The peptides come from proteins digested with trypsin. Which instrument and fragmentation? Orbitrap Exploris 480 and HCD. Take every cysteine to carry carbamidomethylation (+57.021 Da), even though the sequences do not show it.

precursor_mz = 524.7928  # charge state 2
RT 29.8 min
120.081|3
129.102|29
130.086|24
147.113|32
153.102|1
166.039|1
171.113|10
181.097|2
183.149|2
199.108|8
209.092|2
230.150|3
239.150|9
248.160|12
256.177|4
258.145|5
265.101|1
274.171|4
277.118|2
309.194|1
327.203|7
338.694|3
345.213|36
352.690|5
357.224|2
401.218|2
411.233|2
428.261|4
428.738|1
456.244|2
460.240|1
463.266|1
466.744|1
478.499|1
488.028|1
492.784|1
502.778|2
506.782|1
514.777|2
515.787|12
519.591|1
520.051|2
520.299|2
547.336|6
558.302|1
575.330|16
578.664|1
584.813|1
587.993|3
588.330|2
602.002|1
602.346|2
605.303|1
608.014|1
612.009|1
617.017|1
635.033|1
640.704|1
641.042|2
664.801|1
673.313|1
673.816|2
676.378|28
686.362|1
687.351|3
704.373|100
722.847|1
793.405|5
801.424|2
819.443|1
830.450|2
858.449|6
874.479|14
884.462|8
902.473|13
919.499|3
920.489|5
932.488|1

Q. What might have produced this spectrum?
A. VRTAFEPTK (prob. 99%)

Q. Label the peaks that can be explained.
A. y1 at 147.113; y2 at 248.160; y3 at 345.213; y7 at 793.405; b2 at 256.177; b3 at 357.224; b4 at 428.261; b5 at 575.330; b6 at 704.373; b6++ at 352.690; b7 at 801.424; b7++ at 401.218; b8 at 902.473; y1-H2O at 129.102; y1-NH3 at 130.086; y2-H2O at 230.150; y3-H2O at 327.203; y4-H2O at 456.244; y8-NH3 at 932.488; y8-NH3++ at 466.744; b2-NH3 at 239.150; b4-NH3 at 411.233; b5-NH3 at 558.302; b6-H2O at 686.362; b6-NH3 at 687.351; b8-H2O at 884.462; a5 at 547.336; a6 at 676.378; a8 at 874.479; parent-H2O++ at 515.787; PT-CO internal at 171.113; PT-H2O internal at 181.097; PT internal at 199.108; FE internal at 277.118; F immonium at 120.081

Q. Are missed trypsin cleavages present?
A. n = 1; after R2.